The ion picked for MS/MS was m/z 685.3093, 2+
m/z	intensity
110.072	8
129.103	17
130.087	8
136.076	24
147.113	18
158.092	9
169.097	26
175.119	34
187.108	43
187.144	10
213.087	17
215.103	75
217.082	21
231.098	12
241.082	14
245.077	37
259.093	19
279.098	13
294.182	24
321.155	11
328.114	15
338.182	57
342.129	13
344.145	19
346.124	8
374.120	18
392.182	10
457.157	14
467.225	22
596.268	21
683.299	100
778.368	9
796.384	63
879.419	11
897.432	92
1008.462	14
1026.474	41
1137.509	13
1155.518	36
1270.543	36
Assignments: y1 175.119; y2 338.182; y3 467.225; y4 596.268; y5 683.299; y6 796.384; y7 897.432; y8 1026.474; y9 1155.518; y10 1270.543; b2 215.103; b3 344.145; y1-NH3 158.092; y2-NH3 321.155; y6-H2O 778.368; y7-H2O 879.419; y8-H2O 1008.462; y9-H2O 1137.509; a2 187.108; int ET-H2O 213.087; int SE 217.082; int ET 231.098; int EE-H2O 241.082; int DE 245.077; int EE 259.093; int SEE-H2O 328.114; int SEE 346.124; int DEE 374.120; immonium Y 136.076
Peptide: VDEETLSEEYR 0.99
Modified residues: none
Matched intensity: 85%
Precursor neutral mass: 1368.604 Da
Residues whose order the peaks leave open: none

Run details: The study's record names Spodoptera frugiperda and Trichoplusia ni. Conditions of this sample: strain: Sf21; material: cells; extract: tryptic peptides, high pH reversed-phase prefractionated; method: MaxQuant Andromeda peak list, HCD FTMS. Protease for the digest: trypsin. The software merged each recognised isotope cluster into one peak at charge 1.